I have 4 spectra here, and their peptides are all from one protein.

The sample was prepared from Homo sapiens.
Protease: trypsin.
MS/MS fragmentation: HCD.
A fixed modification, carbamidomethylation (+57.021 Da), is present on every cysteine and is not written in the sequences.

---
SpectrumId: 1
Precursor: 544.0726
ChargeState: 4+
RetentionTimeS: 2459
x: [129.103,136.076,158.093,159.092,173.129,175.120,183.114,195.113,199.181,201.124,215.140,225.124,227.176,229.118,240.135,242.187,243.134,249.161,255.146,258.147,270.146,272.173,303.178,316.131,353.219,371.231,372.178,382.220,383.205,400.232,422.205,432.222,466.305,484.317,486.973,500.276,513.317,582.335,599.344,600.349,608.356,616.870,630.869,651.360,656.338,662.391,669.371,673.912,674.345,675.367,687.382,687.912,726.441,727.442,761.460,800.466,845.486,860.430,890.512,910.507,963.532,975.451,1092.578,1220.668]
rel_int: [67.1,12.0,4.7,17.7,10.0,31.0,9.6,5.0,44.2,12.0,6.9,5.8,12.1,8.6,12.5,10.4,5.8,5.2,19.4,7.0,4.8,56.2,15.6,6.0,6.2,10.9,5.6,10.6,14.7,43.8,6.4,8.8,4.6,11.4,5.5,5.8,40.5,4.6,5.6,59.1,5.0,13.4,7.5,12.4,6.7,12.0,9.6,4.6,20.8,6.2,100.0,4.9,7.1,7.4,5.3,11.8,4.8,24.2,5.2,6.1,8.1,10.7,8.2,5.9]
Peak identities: y6 (687.382); y5 (600.349); y2 (272.173); a2 (199.181); y3 (400.232); y4 (513.317); y1 (175.120); y2-NH3 (255.146); y3-NH3 (383.205); int KE-H2O (240.135); b2 (227.176); imm(Y) (136.076); int LS (201.124); y7 (800.466); b4 (484.317); int LKE (371.231); y3-H2O (382.220); int LK (242.187); int LS-CO (173.129); int LS-H2O (183.114); y6-H2O (669.371); y9 (1092.578); y8 (963.532); b6 (726.441); int KE (258.147); int EI-CO (215.140); int LKE-H2O (353.219); y10 (1220.668); int EI (243.134); int EI-H2O (225.124); int KEIE (500.276); int EIE (372.178); y14(2+) (845.486); y1-NH3 (158.093); b4-H2O (466.305); y5-H2O (582.335)
Candidate peptides:
- ILKEIEVKKEYLSSLQPR 0.99
Likely also present: LDWELEQR [z=2] - b2 (229.118); y2 (303.178); y3 (432.222); y5 (674.345); y6 (860.430); y7 (975.451)

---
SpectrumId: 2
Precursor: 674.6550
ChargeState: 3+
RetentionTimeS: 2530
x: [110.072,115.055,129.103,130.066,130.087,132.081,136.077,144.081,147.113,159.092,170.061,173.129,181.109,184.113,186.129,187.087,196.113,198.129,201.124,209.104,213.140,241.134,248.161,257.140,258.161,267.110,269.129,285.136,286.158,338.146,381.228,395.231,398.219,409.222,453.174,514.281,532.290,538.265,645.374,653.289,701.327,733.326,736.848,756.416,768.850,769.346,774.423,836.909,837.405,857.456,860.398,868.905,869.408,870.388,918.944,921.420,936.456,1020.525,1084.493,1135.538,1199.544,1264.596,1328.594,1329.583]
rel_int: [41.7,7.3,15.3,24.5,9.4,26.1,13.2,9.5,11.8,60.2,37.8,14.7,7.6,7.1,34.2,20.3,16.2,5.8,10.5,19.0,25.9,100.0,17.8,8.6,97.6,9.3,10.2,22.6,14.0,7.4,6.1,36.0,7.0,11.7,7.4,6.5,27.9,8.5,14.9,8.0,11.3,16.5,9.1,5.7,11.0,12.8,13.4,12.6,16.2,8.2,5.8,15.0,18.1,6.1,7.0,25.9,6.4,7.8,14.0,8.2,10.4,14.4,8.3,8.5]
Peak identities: a2 (258.161); imm(W) (159.092); imm(H) (110.072); y3 (395.231); y4 (532.290); int HF (285.136); int AH (209.104); y14(2+) M+1 (869.408); y2 (248.161); y11(2+) (733.326); y14-CH4SO(2+) M+1 (837.405); y1-H2O (129.103); y14(2+) (868.905); y5 (645.374); int VT-CO (173.129); y10-CH4SO (1264.596); b2 (286.158); y6 (774.423); imm(Y) (136.077); y12(2+) M+1 (769.346); y14-CH4SO(2+) (836.909); y1 (147.113); int TVAH (409.222); y11-CH4SO(2+) (701.327); y12(2+) (768.850); int VT (201.124); y9 (1199.544); y1-NH3 (130.087); int HE (267.110); y12-CH4SO(2+) (736.848); int HF-CO (257.140); y10 (1328.594); y7-CH4SO (857.456); y8-CH4SO (1020.525); int AH-CO (181.109); int AHE (338.146); int AHED (453.174); int LHF (398.219); y4-H2O (514.281); y14-NH3(2+) (860.398)
Candidate peptides:
- WVTVAHEDYM[Oxidation]ELHFTK 0.99

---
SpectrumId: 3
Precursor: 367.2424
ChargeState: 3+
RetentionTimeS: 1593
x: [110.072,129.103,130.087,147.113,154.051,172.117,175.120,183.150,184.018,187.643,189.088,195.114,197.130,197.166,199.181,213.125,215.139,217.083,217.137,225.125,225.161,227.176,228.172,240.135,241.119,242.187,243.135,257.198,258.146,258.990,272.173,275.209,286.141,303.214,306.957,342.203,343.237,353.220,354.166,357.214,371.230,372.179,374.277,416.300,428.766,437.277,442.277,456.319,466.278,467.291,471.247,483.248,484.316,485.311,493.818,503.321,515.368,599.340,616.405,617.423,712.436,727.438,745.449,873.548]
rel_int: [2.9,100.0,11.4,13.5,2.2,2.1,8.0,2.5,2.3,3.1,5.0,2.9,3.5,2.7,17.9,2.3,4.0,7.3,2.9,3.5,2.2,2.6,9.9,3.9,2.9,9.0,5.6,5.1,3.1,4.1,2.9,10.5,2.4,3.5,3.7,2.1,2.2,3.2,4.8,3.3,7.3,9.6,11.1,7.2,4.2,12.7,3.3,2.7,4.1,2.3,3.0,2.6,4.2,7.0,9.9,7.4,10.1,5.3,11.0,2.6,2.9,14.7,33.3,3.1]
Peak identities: y1-H2O (129.103); y6 (745.449); a2 (199.181); y6-H2O (727.438); y1 (147.113); y7(2+) (437.277); y1-NH3 (130.087); y3 (374.277); y5 (616.405); y2 (275.209); y8(2+) (493.818); int EIE (372.179); y4 (503.321); int LKE (371.230); y4-H2O (485.311); y2-H2O (257.198); int EIE-H2O (354.166); y7-NH3(2+) (428.766); b4 (484.316); int EVK (357.214); int LKE-H2O (353.220); y3(2+) (187.643); y7 (873.548); int EIEV (471.247); a4 (456.319); b2 (227.176); b4-NH3 (467.291); int IEV (342.203)
Candidate peptides:
- ILKEIEVKK 0.99

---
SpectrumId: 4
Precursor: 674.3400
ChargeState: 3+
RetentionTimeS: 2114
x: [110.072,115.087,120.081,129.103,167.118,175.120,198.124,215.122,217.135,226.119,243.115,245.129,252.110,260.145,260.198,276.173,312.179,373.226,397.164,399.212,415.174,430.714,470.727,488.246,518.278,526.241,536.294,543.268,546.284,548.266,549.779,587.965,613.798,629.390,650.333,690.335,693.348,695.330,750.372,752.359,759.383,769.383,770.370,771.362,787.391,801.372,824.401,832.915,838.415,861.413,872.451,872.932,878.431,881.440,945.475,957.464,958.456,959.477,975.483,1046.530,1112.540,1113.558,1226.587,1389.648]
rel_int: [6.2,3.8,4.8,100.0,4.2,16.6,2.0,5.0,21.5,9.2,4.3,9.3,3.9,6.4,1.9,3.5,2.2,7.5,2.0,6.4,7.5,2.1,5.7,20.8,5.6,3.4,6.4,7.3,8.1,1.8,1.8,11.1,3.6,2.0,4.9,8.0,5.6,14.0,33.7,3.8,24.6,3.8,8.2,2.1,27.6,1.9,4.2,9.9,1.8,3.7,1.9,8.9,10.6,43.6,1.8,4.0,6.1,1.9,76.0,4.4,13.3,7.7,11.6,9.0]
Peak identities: y8 (975.483); y14(2+) (881.440); y6 (750.372); int PFKYNH (787.391); y12(2+) (759.383); int PF-CO (217.135); y8(2+) (488.246); y1 (175.120); y11(2+) (695.330); y9 (1112.540); y10 (1226.587); y14(3+) (587.965); y7 (878.431); y13(2+) (832.915); int PF (245.129); int PQ (226.119); y11 (1389.648); y14-NH3(2+) (872.932); y4 (546.284); int KPF (373.226); int YNH (415.174); int KYNH (543.268); b2 (260.145); y3 (399.212); imm(H) (110.072); y8-NH3 (958.456); y5 (693.348); int PFKYN (650.333); imm(F) (120.081); b8 (1046.530); b2-NH3 (243.115); y13-NH3(2+) (824.401); int NH (252.110); y7-NH3 (861.413); y10(2+) (613.798); int FK (276.173); y2 (312.179); y7-H2O(2+) (430.714); int PQ-CO (198.124); y9-NH3(2+) (548.266)
Candidate peptides:
- MKPFKYNHPQGFFSHR 0.99

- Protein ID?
  THO complex subunit 5 (THOC5, Q13769).

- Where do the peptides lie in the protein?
  ILKEIEVKK (215-223), ILKEIEVKKEYLSSLQPR (215-232), WVTVAHEDYMELHFTK (522-537), MKPFKYNHPQGFFSHR (668-683).

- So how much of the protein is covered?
  50 of 683 amino acid residues (7%).